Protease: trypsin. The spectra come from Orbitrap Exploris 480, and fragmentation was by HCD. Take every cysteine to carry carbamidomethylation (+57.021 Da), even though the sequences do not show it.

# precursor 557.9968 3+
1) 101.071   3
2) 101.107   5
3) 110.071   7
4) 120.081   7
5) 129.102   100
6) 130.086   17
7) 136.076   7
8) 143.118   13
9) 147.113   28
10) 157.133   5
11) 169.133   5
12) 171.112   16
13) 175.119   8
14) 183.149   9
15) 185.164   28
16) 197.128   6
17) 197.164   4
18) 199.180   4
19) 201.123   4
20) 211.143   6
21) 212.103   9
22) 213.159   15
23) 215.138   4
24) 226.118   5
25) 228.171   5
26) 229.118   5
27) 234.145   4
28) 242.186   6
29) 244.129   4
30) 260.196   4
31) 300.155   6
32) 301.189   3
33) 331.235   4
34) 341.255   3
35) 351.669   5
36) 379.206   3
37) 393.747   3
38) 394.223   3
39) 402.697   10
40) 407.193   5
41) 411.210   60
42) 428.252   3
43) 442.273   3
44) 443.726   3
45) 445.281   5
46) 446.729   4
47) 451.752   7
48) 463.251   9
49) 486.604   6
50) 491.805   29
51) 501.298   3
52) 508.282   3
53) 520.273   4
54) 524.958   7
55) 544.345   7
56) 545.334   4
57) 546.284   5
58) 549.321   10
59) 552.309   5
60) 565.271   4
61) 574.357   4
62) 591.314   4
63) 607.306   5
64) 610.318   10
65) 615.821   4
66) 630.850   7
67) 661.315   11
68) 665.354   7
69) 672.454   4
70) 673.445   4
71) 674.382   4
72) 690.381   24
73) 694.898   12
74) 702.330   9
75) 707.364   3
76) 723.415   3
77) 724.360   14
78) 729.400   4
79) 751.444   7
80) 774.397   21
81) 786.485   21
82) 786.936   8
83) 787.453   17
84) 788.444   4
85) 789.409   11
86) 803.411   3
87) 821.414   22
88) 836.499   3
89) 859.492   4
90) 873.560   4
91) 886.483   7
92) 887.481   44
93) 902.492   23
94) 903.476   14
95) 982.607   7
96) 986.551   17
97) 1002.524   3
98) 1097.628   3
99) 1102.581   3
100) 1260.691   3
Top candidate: VALKYDPVNKVNAIK
Certainty: confident, 99%
Also possible: -
Formula: C77H130N20O21
Calculated mass: 1670.9719 Da
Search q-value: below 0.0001
Protein match: Small ribosomal subunit protein uS8 (rpsH, A0A139L2R7)
Protein positions: 60-74
Organism: Bacteroides intestinalis
Neutral mass: 1670.969 Da
Fragment matches: {"y1-H2O": 129.102, "y9 2+": 491.805, "y1": 147.113, "b6": 690.381, "y7": 786.485, "y1-NH3": 130.086, "b2": 171.112, "a2": 143.118, "y12 2+": 694.898, "y10 2+": 549.321, "y13 2+": 751.444, "y9": 982.607, "y11 2+": 630.850, "immonium Y": 136.076, "y5": 544.345, "y2-H2O": 242.186, "KYD internal": 407.193, "y4": 445.281, "immonium K": 101.107, "y3": 331.235, "LKYD internal": 520.273, "y2": 260.196, "y13 3+": 501.298, "y10": 1097.628, "y7 2+": 393.747, "p 2+": 836.499, "y4-NH3": 428.252, "y11": 1260.691, "b7 2+": 394.223}
Apparently also in the isolation window: KVILDEIER/2 at m/z 557.83, with y1 175.119, b2 228.171, b3 341.255, y4 546.284, y5 661.315, y6 774.397, y7 887.481, y8 986.551